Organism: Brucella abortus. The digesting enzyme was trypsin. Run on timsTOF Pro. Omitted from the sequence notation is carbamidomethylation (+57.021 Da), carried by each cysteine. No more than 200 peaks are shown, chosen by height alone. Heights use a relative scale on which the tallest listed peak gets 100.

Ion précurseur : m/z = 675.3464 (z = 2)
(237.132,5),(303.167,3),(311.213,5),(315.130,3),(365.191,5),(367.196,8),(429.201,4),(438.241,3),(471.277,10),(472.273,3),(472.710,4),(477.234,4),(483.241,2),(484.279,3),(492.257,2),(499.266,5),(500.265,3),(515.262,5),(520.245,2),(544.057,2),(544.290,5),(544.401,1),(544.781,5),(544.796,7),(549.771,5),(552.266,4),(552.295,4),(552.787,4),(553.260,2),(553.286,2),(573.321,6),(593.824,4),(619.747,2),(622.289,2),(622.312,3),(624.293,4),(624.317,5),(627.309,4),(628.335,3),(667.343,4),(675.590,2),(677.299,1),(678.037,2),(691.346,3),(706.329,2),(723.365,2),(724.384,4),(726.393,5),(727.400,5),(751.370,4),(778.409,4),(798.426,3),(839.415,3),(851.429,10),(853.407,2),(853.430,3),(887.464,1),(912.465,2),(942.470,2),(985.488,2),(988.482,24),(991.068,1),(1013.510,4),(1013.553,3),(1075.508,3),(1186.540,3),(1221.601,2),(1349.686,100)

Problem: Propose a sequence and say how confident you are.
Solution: YVVHQVAN(+0.98)AYGK (98%)

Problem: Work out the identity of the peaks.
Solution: prec+ 1349.686; y9+ 988.482; y8+ 851.429; y3+ 367.196; y10++ 13C 544.796; y10++ 544.290; b6+ 726.393; VHQ internal 365.191; b4+ 499.266; b6+ 13C 727.400; y11++ 593.824; y6+ 624.293; b11-NH3+ 1186.540; y4+ 438.241; b9-H2O++ 483.241; y7-NH3+ 706.329; y5+ 553.260; b9++ 492.257; b8+ 912.465; y7+ 723.365

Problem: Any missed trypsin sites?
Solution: No missed sites.

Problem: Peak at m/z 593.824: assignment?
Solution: That peak, m/z 593.824, is y11++: the last 11 residues (VVHQVANAYGK), charge 2+.

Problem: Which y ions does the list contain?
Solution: y3, y4, y5, y6, y7, y8, y9, y10 and y11.

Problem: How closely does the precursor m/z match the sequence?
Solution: Calc. m/z 675.3461, error +0.5 ppm.